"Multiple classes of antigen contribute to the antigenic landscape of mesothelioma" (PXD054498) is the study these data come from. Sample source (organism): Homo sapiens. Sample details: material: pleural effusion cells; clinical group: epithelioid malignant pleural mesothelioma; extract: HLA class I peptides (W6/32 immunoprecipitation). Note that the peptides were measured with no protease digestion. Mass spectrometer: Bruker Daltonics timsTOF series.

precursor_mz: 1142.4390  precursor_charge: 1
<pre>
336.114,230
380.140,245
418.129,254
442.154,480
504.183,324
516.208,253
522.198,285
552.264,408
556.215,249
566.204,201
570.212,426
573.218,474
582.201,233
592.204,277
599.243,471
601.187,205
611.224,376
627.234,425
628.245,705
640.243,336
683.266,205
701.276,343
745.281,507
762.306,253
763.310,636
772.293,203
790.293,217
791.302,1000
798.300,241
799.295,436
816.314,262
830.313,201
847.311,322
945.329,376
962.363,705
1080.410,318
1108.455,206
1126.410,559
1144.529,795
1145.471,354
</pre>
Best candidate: YYDQGYGNY [confident]
PTMs: none
Chemical formula: C53H63N11O18
Precursor mass error: -3.1 ppm
Explained intensity: 29%
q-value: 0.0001
Protein: Heterogeneous nuclear ribonucleoprotein D-like (HNRNPDL, O14979)
Position in protein: 353-361
Species: Homo sapiens
Precursor neutral mass: 1141.432 Da
Order not fixed by the main ion series: N8-Y9
Identified fragments: 442.15 -> b3, 516.21 -> y4, 570.21 -> b4, 573.22 -> y5, 599.24 -> a5, 627.23 -> b5, 701.28 -> y6, 762.31 -> a6, 772.29 -> b6-H2O, 790.29 -> b6, 798.30 -> y7-H2O, 816.31 -> y7, 847.31 -> b7